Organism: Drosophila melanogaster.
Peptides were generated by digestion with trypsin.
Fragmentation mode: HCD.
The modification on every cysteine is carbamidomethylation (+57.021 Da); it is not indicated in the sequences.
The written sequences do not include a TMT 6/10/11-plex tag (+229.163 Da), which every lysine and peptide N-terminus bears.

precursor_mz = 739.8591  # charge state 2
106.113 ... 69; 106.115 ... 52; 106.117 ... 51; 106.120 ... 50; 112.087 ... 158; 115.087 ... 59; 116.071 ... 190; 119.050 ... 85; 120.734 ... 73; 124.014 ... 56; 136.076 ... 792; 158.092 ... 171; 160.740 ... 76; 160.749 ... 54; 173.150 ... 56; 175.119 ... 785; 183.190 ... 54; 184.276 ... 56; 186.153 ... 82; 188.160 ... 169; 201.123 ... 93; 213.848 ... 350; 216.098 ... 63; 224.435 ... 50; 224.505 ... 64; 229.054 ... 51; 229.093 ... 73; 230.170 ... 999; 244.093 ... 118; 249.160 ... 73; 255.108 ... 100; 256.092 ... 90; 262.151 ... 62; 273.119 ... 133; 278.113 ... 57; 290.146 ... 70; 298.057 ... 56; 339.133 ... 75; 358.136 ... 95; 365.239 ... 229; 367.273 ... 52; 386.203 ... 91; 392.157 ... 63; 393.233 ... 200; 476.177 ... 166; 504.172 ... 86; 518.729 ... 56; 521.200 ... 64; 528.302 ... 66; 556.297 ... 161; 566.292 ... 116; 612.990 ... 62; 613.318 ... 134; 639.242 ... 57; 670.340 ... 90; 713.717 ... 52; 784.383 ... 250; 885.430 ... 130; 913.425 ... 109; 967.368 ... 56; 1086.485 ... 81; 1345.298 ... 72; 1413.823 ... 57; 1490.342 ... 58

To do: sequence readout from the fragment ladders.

The precursor sits at m/z 739.8591 with charge 2+, so the neutral mass is 1477.704 Da.

Starting from water plus a proton (19.018), the y series reads from the C-terminus:
y1 175.119: +156.101 = R
y2 290.146: +115.027 = D
y4 566.292: +276.146 = a gap (could be L/I + Y, in either order)
y(n) 1086.485: +520.193 = residues not identified by this step
Subtract the last y ion from the whole peptide (MH+): 392.23 = Y with the terminal +229.16

Reading the b ions from the N-terminus, with a proton (1.007) as the start:
b1 393.233: +392.226 = Y with the terminal +229.16
b2 556.297: +163.064 = Y
b3 613.318: +57.021 = G
b4 670.340: +57.022 = G
b5 784.383: +114.043 = N
b6 913.425: +129.042 = E

That gives YYGGNE[276.146]DR; these steps do not settle the rest.

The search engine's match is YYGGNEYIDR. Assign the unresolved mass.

- YI: calculated 276.147, observed 276.146
Peptide mass: 1477.704 Da (calculated).

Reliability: 99%
What each peak is: 112.087 [imm(R-NH3)], 136.076 [imm(Y)], 158.092 [y1-NH3], 175.119 [y1], 216.098 [internal NE-CO], 229.093 [internal GGN], 230.170 [intact tag], 244.093 [internal NE], 273.119 [y2-NH3], 278.113 [internal YGG], 290.146 [y2], 358.136 [internal GGNE], 365.239 [a1], 386.203 [y3-NH3], 392.157 [internal YGGN], 393.233 [b1], 528.302 [a2], 556.297 [b2], 566.292 [y4], 613.318 [b3], 670.340 [b4], 784.383 [b5], 885.430 [a6], 913.425 [b6], 1086.485 [y9]